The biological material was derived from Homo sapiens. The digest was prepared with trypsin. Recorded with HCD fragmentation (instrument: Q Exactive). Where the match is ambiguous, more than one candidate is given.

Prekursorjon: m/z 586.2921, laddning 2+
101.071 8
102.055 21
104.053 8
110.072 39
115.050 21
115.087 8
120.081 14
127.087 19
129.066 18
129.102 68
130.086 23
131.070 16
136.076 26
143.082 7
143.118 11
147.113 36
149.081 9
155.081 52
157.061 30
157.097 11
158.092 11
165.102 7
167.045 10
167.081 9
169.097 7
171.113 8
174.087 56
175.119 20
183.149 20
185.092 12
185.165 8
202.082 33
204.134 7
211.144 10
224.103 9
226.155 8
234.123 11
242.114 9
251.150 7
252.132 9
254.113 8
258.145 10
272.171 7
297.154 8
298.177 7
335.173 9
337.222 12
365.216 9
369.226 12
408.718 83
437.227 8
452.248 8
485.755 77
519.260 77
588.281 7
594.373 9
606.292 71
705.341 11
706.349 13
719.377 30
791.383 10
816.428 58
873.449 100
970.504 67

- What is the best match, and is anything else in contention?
  NSPGPLSPSGMK
ID confidence: very high

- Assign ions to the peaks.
  imm M 104.05; internal PG-CO 127.09; y1-H2O 129.10; y1-NH3 130.09; y1 147.11; internal PG 155.08; internal SP-CO 157.10; internal SP-H2O 167.08; a2 174.09; internal PL-CO 183.15; internal SP 185.09; b2 202.08; internal PL 211.14; internal SPG-H2O 224.10; internal SPG 242.11; internal PGP 252.13; internal PLS 298.18; y3 335.17; internal PGPL 365.22; y8++ 408.72; y9++ 437.23; internal PGPLS 452.25; y10++ 485.76; y5 519.26; y6-H2O 588.28; y6 606.29; y7 719.38; y8 816.43; y9 873.45; y10 970.50

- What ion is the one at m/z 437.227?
  m/z 437.227 corresponds to y9++, i.e. the last 9 residues (GPLSPSGMK), charge 2+.

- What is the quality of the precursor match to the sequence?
  The mass error is -0.6 ppm, as the calculated m/z is 586.2924.

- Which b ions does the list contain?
  b2.